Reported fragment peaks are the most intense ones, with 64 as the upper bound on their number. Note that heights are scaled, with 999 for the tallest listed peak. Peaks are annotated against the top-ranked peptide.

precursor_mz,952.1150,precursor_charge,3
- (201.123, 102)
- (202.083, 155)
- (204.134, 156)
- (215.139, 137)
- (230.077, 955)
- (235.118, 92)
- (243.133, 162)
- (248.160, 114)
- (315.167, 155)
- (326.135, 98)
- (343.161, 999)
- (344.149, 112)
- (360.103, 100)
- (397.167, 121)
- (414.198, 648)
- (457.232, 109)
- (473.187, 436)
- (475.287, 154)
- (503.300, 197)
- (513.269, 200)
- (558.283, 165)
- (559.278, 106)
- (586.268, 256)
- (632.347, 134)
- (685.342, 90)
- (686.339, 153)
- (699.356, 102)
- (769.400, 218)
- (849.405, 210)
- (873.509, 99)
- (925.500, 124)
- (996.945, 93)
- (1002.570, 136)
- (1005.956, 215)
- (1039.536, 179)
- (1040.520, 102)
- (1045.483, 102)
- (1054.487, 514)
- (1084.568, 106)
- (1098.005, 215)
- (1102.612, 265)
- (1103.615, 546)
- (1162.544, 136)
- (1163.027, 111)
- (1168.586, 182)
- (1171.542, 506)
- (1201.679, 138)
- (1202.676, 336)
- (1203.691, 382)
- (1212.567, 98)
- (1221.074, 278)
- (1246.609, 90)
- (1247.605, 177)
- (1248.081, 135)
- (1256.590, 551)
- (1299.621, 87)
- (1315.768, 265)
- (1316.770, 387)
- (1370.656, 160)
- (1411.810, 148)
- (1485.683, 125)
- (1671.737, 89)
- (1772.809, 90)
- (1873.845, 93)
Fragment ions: 202.08 is a2 | 204.13 is y2 | 230.08 is b2 | 235.12 is int PH | 315.17 is a3 | 326.14 is b3-NH3 | 343.16 is b3 | 397.17 is b4-NH3 | 414.20 is b4 | 503.30 is y4 | 513.27 is b5 | 632.35 is y5 | 685.34 is b12++ | 769.40 is y6 | 925.50 is y8 | 996.95 is y17-H2O++ | 1005.96 is y17++ | 1039.54 is y9 | 1045.48 is y18-H2O++ | 1054.49 is y18++ | 1098.01 is y19++ | 1162.54 is y20-H2O++ | 1163.03 is y20-NH3++ | 1168.59 is y10 | 1171.54 is y20++ | 1212.57 is y21-NH3++ | 1221.07 is y21++ | 1247.61 is y22-H2O++ | 1248.08 is y22-NH3++ | 1256.59 is y22++ | 1299.62 is y11 | 1370.66 is y12 | 1485.68 is y13 | 1772.81 is y15 | 1873.85 is y16
Call: NDIAVFSPHTTWDAMENGVHEWLGK
Estimated confidence: confident
Alternatives: -
Modified residues: none
Calculated monoisotopic mass: 2853.3181 Da
Matched intensity: 60%
Cleavages seen: 19 of 24
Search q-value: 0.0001
Protein's organism: Psylliodes chrysocephalus
Precursor neutral mass: 2853.323 Da

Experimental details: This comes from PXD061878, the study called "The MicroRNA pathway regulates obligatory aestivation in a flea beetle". Sample organism: Psylliodes chrysocephalus. Peptides were generated by digestion with trypsin. Setup: Q Exactive, HCD.